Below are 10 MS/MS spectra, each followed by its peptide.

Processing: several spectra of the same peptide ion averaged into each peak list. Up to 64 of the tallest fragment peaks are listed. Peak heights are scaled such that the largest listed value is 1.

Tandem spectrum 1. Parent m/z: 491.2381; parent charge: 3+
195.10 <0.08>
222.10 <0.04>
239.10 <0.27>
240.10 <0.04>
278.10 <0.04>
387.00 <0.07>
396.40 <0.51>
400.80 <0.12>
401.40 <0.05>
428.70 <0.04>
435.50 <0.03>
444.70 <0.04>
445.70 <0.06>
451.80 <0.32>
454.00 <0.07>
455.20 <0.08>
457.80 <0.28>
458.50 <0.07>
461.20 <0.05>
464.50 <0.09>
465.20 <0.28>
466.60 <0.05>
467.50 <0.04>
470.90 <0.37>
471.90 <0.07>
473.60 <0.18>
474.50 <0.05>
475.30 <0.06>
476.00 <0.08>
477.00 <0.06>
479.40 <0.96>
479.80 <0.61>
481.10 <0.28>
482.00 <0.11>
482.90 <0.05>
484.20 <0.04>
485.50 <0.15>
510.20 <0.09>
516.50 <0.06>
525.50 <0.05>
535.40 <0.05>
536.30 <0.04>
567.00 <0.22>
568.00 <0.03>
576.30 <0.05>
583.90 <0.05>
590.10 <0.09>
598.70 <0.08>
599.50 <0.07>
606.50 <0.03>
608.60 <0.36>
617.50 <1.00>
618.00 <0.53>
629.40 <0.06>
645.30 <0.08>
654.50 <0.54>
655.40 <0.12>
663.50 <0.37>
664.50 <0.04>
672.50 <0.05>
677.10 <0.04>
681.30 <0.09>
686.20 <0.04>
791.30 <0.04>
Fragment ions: 791.30 [y6], 396.40 [y6^2], 510.20 [y8^2 +LD], 567.00 [y9^2 +L], 617.50 [y10^2 +T], 457.80 [y11^3 +H], 239.10 [b2 +TH], 681.30 [b6], 663.50 [b11^2], 400.80 [b7-18^2], 654.50 [y5 or b11-18^2], 485.50 [prec-18^3]
Candidate: THTLLDHC(+57.02)AFEK
Reliability: 0.99

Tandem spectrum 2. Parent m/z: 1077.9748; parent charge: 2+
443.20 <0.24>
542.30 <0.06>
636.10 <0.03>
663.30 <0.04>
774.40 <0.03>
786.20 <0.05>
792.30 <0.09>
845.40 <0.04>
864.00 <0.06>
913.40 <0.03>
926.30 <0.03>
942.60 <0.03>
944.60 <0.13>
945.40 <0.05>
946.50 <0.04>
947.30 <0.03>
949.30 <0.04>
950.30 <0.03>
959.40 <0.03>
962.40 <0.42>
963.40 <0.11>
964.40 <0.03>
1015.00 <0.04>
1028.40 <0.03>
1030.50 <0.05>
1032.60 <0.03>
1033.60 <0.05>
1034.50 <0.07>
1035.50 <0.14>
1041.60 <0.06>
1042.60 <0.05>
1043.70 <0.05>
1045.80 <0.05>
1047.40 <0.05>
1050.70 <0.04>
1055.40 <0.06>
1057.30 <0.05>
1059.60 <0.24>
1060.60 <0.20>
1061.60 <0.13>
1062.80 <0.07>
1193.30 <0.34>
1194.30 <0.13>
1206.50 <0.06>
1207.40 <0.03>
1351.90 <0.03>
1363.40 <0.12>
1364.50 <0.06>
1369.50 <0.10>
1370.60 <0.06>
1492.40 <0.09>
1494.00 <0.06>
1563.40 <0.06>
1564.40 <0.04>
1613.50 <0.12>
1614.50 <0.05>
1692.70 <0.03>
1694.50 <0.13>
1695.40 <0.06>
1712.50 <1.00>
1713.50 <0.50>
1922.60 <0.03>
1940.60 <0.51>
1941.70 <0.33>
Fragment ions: 443.20 [y4], 542.30 [y5 +V], 786.20 [y7 +DE], 949.30 [y8 +Y], 1193.30 [y10 +DE], 1363.40 [y12 +GL], 1492.40 [y13 +E], 1563.40 [y14 +A], 1692.70 [y15 +E], 663.30 [b6], 792.30 [b7 +E], 962.40 [b9 +GL], 1206.50 [b11 +DE], 1369.50 [b12 +Y], 1613.50 [b14 +DE], 1712.50 [b15 +V], 1940.60 [b17 +PM], 1694.50 [b15-18], 1922.60 [b17-18], 950.30 [y8 isotope], 963.40 [b9 isotope], 1194.30 [y10 isotope], 1207.40 [b11 isotope], 1364.50 [y12 isotope], 1370.60 [b12 isotope], 1564.40 [y14 isotope], 1614.50 [b14 isotope], 1695.40 [b15-18 isotope], 1713.50 [b15 isotope], 1941.70 [b17 isotope]
Candidate: VTFDEAEGLDEYDEVPMPV
Reliability: 0.99

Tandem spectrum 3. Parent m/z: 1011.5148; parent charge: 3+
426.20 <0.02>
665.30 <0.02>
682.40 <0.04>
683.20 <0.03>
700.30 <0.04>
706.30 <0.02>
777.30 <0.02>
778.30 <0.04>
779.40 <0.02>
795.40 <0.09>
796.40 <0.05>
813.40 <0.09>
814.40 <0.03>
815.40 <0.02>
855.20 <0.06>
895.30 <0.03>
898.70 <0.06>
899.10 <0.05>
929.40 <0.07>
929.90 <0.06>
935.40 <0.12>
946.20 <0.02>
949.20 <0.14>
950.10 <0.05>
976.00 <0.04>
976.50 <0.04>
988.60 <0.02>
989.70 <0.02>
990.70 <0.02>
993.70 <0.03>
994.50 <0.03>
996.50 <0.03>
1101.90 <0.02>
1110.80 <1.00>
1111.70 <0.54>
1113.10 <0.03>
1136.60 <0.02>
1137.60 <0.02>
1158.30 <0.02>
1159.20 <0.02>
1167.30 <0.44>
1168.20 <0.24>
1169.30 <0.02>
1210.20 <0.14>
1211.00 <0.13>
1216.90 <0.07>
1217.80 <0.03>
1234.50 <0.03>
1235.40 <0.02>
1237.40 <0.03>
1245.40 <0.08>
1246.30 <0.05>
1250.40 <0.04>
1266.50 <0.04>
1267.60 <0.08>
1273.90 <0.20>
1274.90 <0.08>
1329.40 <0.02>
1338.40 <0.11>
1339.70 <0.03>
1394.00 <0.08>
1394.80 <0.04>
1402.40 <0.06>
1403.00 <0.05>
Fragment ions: 706.30 [y5], 855.20 [y14^2], 898.70 [y15^2 +S], 949.20 [y16^2 +T], 1110.80 [y19^2 +PLL], 1167.30 [y20^2 +L], 1216.90 [y21^2 +V], 1245.40 [y22^2 +G], 1273.90 [y23^2 +G], 1338.40 [y24^2 +E], 1402.40 [y25^2 +Q], 935.40 [y25^3], 700.30 [b7], 813.40 [b8 +L], 1136.60 [b11 +PLL], 682.40 [b7-18], 795.40 [b8-18], 814.40 [b8 isotope], 1137.60 [b11 isotope]
Candidate: TQQEGGVLPLLTSPAQGFFELLFSHC(+57.02)R
Reliability: 0.90

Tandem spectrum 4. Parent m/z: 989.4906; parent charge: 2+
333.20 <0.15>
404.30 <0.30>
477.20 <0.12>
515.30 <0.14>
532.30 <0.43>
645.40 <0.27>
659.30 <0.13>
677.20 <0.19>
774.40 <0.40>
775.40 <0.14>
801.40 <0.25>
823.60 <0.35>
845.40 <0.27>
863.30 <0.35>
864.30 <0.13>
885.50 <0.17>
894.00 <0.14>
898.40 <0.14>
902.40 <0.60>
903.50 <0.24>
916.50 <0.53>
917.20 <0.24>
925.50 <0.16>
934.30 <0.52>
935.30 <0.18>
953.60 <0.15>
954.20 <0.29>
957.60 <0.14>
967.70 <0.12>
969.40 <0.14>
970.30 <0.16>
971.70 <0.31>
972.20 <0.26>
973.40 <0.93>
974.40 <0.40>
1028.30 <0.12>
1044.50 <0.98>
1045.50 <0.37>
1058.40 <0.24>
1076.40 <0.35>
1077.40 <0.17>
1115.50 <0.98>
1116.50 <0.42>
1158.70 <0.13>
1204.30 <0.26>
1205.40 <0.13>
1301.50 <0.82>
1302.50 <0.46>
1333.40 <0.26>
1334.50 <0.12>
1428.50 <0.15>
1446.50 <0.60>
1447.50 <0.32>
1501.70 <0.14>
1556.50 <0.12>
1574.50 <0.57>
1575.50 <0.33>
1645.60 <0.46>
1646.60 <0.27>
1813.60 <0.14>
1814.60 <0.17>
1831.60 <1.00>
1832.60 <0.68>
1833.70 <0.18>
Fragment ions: 333.20 [y2 +WK], 404.30 [y3 +A], 532.30 [y4 +Q], 645.40 [y5 +L], 774.40 [y6 +E], 902.40 [y7 +Q], 973.40 [y8 +A], 1044.50 [y9 +A], 1115.50 [y10 +A], 1301.50 [y11 +W], 1501.70 [y13 +SL], 477.20 [b4], 677.20 [b6 +SL], 863.30 [b7 +W], 934.30 [b8 +A], 1076.40 [b10 +AA], 1204.30 [b11 +Q], 1333.40 [b12 +E], 1446.50 [b13 +L], 1574.50 [b14 +Q], 1645.60 [b15 +A], 1831.60 [b16 +W], 515.30 [y4-17], 659.30 [b6-18], 845.40 [b7-18], 1058.40 [b10-18], 1428.50 [b13-18], 1556.50 [b14-18], 775.40 [y6 isotope], 864.30 [b7 isotope], 903.50 [y7 isotope], 935.30 [b8 isotope], 974.40 [y8 isotope], 1045.50 [y9 isotope], 1077.40 [b10 isotope], 1116.50 [y10 isotope], 1205.40 [b11 isotope], 1302.50 [y11 isotope], 1334.50 [b12 isotope], 1447.50 [b13 isotope], 1575.50 [b14 isotope], 1646.60 [b15 isotope], 1832.60 [b16 isotope]
Candidate: TM(+15.99)LDSLWAAAQELQAWK
Reliability: 0.99

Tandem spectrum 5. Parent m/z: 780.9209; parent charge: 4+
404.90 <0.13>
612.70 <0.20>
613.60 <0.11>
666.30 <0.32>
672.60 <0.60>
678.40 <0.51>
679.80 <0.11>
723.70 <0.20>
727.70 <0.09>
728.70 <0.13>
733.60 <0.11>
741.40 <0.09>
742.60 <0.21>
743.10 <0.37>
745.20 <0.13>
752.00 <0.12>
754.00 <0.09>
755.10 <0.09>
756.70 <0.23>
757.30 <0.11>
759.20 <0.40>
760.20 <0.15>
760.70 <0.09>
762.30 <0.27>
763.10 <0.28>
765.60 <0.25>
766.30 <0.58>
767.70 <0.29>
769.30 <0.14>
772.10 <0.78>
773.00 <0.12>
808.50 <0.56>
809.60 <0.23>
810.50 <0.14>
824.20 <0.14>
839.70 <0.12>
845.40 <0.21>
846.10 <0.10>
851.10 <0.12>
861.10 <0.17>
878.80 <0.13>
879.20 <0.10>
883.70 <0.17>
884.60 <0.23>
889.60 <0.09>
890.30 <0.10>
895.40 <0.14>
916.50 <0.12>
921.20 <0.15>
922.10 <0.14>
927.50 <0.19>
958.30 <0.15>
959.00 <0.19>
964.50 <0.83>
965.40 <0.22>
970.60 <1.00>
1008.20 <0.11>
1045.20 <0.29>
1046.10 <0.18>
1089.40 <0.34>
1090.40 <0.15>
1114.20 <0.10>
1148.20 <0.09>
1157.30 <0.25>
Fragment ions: 808.50 [y8], 404.90 [y8^2], 895.40 [y9 +S], 970.60 [y25^3], 1089.40 [b9], 824.20 [b13^2], 1045.20 [b17^2], 1157.30 [b19^2 +HS], 772.10 [b19^3], 678.40 [y18^3 or y13-18^2], 809.60 [y8 isotope], 1090.40 [b9 isotope]
Candidate: VIELDQYLDKEHYTLIDHSPVAAILPK
Reliability: 0.99

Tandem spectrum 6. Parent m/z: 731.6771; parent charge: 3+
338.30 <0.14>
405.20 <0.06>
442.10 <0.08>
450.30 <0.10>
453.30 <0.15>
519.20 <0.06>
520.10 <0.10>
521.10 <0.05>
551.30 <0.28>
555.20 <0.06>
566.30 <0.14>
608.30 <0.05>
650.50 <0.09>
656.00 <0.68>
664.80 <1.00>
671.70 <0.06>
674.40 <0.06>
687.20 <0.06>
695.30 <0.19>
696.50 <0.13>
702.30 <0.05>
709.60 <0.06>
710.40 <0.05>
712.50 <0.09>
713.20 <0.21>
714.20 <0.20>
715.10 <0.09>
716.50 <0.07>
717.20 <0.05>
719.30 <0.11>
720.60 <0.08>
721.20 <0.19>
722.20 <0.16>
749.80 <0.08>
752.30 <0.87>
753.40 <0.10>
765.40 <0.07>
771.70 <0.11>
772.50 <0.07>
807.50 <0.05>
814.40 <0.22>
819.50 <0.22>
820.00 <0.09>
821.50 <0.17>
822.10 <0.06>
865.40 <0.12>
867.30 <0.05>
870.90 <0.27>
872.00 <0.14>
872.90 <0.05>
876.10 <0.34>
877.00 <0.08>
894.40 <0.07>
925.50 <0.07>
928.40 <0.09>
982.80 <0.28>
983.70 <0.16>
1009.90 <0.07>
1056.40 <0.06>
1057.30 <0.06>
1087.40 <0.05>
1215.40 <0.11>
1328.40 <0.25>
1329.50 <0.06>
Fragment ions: 338.30 [y2 +YR], 453.30 [y3 +D], 566.30 [y4 +I], 695.30 [y5 +E], 752.30 [y6 +G], 865.40 [y7 +L], 867.30 [b7], 1087.40 [b9 +GY], 1215.40 [b10 +Q], 608.30 [b10^2], 1328.40 [b11 +L], 664.80 [b11^2], 749.80 [b13^2 +LG], 814.40 [b14^2 +E], 870.90 [b15^2 +I], 928.40 [b16^2 +D], 1009.90 [b17^2 +Y], 719.30 [y12-18^2], 656.00 [b11-18^2], 712.50 [b12-18^2], 721.20 [b12^2 or b6-17], 753.40 [y6 isotope], 1329.50 [b11 isotope]
Candidate: VVYTC(+57.02)DEGYQLLGEIDYR
Reliability: 0.99

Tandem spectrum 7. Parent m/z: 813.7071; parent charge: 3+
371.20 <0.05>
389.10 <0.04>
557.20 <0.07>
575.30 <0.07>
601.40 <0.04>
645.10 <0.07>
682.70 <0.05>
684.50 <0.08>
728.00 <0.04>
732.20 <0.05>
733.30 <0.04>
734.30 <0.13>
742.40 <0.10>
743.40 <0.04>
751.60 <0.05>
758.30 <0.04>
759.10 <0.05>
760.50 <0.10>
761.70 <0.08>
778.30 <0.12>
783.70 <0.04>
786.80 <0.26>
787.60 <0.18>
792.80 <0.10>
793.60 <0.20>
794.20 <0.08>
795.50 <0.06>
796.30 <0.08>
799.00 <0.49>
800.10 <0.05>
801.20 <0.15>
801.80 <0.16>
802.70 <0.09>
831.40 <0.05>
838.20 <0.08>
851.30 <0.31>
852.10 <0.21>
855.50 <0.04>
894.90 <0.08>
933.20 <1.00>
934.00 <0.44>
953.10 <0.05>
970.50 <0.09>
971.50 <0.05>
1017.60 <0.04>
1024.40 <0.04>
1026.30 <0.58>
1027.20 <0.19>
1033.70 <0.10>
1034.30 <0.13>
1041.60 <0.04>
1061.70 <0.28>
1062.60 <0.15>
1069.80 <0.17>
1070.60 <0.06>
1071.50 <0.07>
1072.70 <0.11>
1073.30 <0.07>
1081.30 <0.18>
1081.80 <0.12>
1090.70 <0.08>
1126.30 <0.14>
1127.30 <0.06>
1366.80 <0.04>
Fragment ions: 601.40 [y10^2], 645.10 [y11^2 +S], 758.30 [y13^2 +NL], 786.80 [y14^2 +G], 851.30 [y15^2 +E], 933.20 [y16^2 +Y], 1026.30 [y17^2 +W], 684.50 [y17^3], 1061.70 [y18^2 +A], 1126.30 [y19^2 +E], 389.10 [b4], 575.30 [b5 +W], 371.20 [b4-18], 557.20 [b5-18]
Candidate: TSEAWYEGNLSAMLHC(+57.02)VDLSR
Reliability: 0.90

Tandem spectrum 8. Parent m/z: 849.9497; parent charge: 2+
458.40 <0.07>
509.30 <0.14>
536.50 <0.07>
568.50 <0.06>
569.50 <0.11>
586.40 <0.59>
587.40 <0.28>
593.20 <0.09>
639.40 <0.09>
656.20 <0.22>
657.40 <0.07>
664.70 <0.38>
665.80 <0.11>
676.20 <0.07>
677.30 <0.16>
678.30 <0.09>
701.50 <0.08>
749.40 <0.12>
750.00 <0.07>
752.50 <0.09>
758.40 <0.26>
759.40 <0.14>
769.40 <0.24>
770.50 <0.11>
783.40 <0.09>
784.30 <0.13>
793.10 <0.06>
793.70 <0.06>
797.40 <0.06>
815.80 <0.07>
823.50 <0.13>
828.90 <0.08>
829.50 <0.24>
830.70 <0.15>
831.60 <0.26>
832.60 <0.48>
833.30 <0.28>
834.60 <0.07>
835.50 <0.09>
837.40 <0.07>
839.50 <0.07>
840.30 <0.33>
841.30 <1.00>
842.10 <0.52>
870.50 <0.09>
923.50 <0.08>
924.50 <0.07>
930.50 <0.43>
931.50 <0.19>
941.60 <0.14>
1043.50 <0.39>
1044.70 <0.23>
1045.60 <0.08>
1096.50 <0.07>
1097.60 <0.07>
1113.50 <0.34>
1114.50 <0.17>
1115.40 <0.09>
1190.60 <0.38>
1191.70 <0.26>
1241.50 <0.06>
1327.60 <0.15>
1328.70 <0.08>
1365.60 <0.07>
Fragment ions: 458.40 [y4], 586.40 [y5 +Q], 701.50 [y6 +D], 758.40 [y7 +G], 829.50 [y8 +A], 930.50 [y9 +T], 1043.50 [y10 +L], 1190.60 [y11 +F], 1327.60 [y12 +H], 664.70 [y12^2], 749.40 [y14^2 +GL], 793.10 [y15^2 +S], 509.30 [b5], 656.20 [b6 +F], 769.40 [b7 +L], 870.50 [b8 +T], 941.60 [b9 +A], 1113.50 [b11 +GD], 1241.50 [b12 +Q], 639.40 [b6-17], 752.50 [b7-17], 923.50 [b9-18], 1096.50 [b11-17], 841.30 [prec-18^2], 587.40 [y5 isotope], 759.40 [y7 isotope], 770.50 [b7 isotope], 931.50 [y9 isotope], 1044.70 [y10 isotope], 1114.50 [b11 isotope], 1191.70 [y11 isotope], 1328.70 [y12 isotope]
Candidate: NSGLHFLTAGDQGILR
Reliability: 0.99

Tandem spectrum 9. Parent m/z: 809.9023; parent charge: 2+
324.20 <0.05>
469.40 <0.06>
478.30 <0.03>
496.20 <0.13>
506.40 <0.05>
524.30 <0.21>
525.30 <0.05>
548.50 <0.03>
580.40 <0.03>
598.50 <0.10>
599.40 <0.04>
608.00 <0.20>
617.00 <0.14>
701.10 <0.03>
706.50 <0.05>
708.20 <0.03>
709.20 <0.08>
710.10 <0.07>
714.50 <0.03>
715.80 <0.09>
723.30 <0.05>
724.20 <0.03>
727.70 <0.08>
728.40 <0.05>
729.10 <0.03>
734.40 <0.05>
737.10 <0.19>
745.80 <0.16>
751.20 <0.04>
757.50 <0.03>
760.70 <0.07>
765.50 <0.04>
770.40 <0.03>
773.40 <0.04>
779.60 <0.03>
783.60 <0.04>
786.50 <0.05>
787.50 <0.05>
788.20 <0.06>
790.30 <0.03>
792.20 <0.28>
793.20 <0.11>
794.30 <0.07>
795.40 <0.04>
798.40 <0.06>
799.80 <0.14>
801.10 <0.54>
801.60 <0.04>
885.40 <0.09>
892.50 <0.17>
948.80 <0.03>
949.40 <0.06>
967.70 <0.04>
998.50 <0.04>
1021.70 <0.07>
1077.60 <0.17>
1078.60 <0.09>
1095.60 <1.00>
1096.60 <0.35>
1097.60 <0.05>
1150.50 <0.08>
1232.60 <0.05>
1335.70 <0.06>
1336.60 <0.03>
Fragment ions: 469.40 [y4], 598.50 [y5 +E], 798.40 [y7 +AE], 885.40 [y8 +S], 998.50 [y9 +L], 1095.60 [y10 +P], 548.50 [y10^2], 1232.60 [y11 +H], 617.00 [y11^2], 524.30 [b4], 734.40 [b6 +PL], 892.50 [b8 +SA], 1021.70 [b9 +E], 1150.50 [b10 +E], 1335.70 [b12 +GQ], 737.10 [b13^2 +H], 580.40 [y5-18], 1077.60 [y10-18], 608.00 [y11-18^2], 506.40 [b4-18], 496.20 [a4], 706.50 [a6], 801.10 [prec-18^2], 525.30 [b4 isotope], 599.40 [y5 isotope], 1078.60 [y10-18 isotope], 1096.60 [y10 isotope], 1336.60 [b12 isotope]
Candidate: VTWHPLSAEEGQHK
Reliability: 0.99

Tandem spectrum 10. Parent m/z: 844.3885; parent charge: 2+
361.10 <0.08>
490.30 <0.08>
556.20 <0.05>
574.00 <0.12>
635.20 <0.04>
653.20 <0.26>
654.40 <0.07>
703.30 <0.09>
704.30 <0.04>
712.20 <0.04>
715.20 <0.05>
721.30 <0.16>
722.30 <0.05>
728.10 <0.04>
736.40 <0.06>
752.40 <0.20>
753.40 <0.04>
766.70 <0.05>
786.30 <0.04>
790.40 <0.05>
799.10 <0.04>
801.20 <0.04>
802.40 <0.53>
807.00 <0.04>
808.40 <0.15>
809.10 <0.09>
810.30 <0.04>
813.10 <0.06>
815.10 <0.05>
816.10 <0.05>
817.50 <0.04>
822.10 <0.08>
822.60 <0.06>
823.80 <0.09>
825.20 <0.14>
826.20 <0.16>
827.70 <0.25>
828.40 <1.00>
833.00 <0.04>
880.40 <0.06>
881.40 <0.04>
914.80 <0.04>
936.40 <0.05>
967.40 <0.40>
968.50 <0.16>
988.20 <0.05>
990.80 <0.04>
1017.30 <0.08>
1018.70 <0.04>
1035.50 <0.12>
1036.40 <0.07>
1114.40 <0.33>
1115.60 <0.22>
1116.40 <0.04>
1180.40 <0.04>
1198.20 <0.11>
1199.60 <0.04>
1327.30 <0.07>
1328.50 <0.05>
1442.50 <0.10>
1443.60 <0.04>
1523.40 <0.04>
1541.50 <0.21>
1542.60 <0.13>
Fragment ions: 361.10 [y3 +DVK], 490.30 [y4 +E], 653.20 [y5 +Y], 752.40 [y6 +V], 880.40 [y7 +Q], 967.40 [y8 +S], 1114.40 [y9 +F], 736.40 [y12^2 +EDL], 574.00 [b5], 721.30 [b6 +F], 808.40 [b7 +S], 936.40 [b8 +Q], 1035.50 [b9 +V], 1198.20 [b10 +Y], 1327.30 [b11 +E], 1442.50 [b12 +D], 1541.50 [b13 +V], 635.20 [y5-18], 556.20 [b5-18], 703.30 [b6-18], 790.40 [b7-18], 1017.30 [b9-18], 1180.40 [b10-18], 704.30 [b6-18 isotope], 722.30 [b6 isotope], 753.40 [y6 isotope], 881.40 [y7 isotope], 968.50 [y8 isotope], 1036.40 [b9 isotope], 1115.60 [y9 isotope], 1328.50 [b11 isotope], 1443.60 [b12 isotope], 1542.60 [b13 isotope]
Candidate: SEEDLFSQVYEDVK
Reliability: 0.99

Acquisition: Organism(s): Rattus norvegicus. These are CID spectra. Fragment m/z values are accurate only to about 0.5.